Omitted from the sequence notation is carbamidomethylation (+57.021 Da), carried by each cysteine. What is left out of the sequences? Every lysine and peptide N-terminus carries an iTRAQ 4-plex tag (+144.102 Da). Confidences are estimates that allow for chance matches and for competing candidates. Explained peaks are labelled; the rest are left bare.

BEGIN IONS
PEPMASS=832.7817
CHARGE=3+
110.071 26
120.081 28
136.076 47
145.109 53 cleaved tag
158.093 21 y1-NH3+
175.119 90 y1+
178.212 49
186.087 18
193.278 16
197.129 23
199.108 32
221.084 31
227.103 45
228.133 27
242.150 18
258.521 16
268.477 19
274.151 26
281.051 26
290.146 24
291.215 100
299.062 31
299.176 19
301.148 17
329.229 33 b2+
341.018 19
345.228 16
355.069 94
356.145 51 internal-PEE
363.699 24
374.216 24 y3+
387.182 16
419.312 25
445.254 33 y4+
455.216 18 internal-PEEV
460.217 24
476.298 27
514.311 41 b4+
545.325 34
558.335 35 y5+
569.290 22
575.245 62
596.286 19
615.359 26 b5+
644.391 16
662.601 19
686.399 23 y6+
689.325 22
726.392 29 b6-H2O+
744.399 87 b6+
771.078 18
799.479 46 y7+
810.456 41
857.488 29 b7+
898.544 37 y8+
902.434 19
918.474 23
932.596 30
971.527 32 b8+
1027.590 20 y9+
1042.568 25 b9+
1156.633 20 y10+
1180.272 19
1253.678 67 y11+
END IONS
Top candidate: AIGQTELNASNPEEVLQLAAQR (confidence 0.90)
Modified residues: only the fixed ones; Error: +5.2 ppm; Share of listed intensity explained: 41%; From protein: Integrator complex subunit 8 (Ints8, Q80V86); Protein positions: 960-981; Species: Mus musculus; Observed mass: 2495.323 Da; Order not fixed by the main ion series: A1-I2, G3-Q4, S10-N11, A20-Q21

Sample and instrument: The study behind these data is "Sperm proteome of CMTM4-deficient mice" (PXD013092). The sample comes from Mus musculus. Cmtm4 knockout mice made by CRISPR-Cas9 show male infertility. Sperm proteins from pooled knockout and wild-type mice were compared by iTRAQ-labelled quantitative proteomics. Conditions of this sample: material: sperm; itraq mix: Cmtm4 knockout and wild type. Proteins were subjected to digestion with trypsin. Data were collected on Q Exactive.